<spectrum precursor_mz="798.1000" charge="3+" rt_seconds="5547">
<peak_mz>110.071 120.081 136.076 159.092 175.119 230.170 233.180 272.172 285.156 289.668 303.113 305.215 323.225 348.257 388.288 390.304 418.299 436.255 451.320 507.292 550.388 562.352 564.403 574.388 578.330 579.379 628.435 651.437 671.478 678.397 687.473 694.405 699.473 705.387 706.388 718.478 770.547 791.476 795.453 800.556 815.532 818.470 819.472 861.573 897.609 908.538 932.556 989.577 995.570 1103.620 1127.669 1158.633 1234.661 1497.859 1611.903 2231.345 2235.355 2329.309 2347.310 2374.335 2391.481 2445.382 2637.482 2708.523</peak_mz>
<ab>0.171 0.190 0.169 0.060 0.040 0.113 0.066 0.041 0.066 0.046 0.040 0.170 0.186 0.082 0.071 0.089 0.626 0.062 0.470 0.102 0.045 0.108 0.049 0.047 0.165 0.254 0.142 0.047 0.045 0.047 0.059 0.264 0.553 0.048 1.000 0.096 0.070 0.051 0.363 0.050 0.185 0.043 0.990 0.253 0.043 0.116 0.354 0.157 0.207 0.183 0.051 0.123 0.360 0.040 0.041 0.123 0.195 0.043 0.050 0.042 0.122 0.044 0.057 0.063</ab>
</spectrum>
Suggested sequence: (tmtpro)-MAAQIIGNMYSLTDQK(tmtpro)
Estimated confidence: near certain
Share of listed intensity explained: 57%; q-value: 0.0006; Precursor neutral mass: 2391.278 Da
Matched peaks: y1+ (451.320) | y2+ (579.379) | y3+ (694.405) | y4+ (795.453) | y5+ (908.538) | y6+ (995.570) | y7+ (1158.633) | b1+ (436.255) | b2+ (507.292) | b3+ (578.330) | b4+ (706.388) | b5+ (819.472) | b6+ (932.556) | b7+ (989.577) | b8+ (1103.620) | b9+ (1234.661) | y2-NH3+ (562.352) | a4+ (678.397) | a5+ (791.476) | int IGN (285.156) | int GNM (303.113) | imm(Y) (136.076) | cleaved tag (305.215)

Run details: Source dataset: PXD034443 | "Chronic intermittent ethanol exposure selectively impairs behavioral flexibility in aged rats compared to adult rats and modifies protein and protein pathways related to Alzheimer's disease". The sample derives from Rattus norvegicus. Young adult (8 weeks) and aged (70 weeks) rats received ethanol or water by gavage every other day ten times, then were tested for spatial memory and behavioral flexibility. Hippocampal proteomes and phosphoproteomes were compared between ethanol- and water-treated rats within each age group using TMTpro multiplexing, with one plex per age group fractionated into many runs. Sample details: material: hippocampus; time: aged (70 weeks old at start); tmt mix: ethanol gavage and water gavage rats; fraction: 19. Cleaved with trypsin. Measured on Q Exactive HF.